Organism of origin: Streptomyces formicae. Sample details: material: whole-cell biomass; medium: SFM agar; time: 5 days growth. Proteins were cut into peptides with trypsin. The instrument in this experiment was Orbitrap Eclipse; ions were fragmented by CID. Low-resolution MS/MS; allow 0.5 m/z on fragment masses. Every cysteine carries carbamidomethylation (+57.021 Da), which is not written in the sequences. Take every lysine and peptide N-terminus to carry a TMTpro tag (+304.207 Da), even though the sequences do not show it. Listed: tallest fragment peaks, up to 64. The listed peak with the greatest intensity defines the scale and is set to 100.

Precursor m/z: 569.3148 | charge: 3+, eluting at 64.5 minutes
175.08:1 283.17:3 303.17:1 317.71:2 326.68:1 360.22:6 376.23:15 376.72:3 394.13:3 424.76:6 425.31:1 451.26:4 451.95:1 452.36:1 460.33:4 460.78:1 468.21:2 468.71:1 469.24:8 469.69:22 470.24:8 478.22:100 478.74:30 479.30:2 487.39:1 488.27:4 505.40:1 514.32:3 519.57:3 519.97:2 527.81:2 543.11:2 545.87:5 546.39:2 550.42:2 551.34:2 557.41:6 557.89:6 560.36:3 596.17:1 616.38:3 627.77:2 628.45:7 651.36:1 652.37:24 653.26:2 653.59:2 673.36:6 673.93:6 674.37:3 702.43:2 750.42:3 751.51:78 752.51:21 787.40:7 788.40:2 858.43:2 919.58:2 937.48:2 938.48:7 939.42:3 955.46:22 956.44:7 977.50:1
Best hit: ISFVPANGQQGQR
Assignment confidence: 0.99
PTMs: only the fixed ones
Chemical formula: C68[13C]7H121N21[15N]2O22
Calculated mass: 1704.9232 Da
Precursor error: -0.4 ppm
Matched intensity: 75%
Bond coverage: 8 of 12
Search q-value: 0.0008
Measured neutral mass: 1704.923 Da
Peptide ends: one end was not made by the enzyme
Residues the ladder does not order: I1-F3, G11-R13
Fragment matches: 360.22 (y3) | 376.23 (b4^2) | 394.13 (y7^2) | 451.26 (b6-18^2) | 460.33 (b6^2) | 469.24 (y9-18^2) | 469.69 (y9-17^2) | 478.22 (y9^2) | 488.27 (y4) | 545.87 (b8^2) | 616.38 (y5) | 652.37 (b3) | 653.26 (b3 isotope) | 673.36 (y6) | 673.93 (b10^2) | 751.51 (b4) | 752.51 (b4 isotope) | 787.40 (y7) | 788.40 (y7 isotope) | 858.43 (y8) | 919.58 (b6) | 938.48 (y9-17) | 939.42 (y9-17 isotope) | 955.46 (y9) | 956.44 (y9 isotope)